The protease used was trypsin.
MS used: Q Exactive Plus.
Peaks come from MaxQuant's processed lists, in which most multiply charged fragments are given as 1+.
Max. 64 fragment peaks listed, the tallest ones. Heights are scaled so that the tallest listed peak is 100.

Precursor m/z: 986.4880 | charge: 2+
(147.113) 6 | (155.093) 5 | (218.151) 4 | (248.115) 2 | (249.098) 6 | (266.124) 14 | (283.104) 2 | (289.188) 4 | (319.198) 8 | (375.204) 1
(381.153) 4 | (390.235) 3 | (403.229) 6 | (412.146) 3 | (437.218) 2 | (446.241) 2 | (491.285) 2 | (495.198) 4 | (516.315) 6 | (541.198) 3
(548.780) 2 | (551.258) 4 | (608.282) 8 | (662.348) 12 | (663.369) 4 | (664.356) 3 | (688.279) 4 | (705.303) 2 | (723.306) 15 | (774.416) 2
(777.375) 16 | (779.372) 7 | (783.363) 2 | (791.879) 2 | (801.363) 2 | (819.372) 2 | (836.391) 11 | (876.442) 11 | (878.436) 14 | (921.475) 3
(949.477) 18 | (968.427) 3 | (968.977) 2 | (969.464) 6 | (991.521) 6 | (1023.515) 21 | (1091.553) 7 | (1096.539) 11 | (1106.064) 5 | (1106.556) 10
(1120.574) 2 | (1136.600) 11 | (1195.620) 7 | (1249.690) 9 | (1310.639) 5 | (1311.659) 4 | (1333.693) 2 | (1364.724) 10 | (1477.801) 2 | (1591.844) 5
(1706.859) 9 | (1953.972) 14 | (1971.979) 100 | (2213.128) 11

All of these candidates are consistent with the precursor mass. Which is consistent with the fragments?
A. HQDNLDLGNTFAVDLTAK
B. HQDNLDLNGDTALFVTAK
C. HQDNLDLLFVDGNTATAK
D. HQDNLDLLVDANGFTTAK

C; HQDNLDLLFVDGNTATAK. Matches among the b and y ions: 15 for A, 15 for B, 27 for C and 17 for D.

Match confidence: 99%
Identified fragments:
ion	m/z
y1	147.113
y2	218.151
b2-H2O	248.115
b2-NH3	249.098
b2	266.124
y3	319.198
b3	381.153
y4	390.235
y5	491.285
b4	495.198
b9 2+	548.780
b5	608.282
y7	662.348
b6-H2O	705.303
b6	723.306
y8	777.375
b14-NH3 2+	783.363
b14 2+	791.879
b7-NH3	819.372
b7	836.391
y9	876.442
b8	949.477
y10	1023.515
b9	1096.539
y11	1136.600
b10	1195.620
y12	1249.690
b11	1310.639
y13	1364.724
y14	1477.801
y15	1591.844
y16	1706.859
prec	1971.979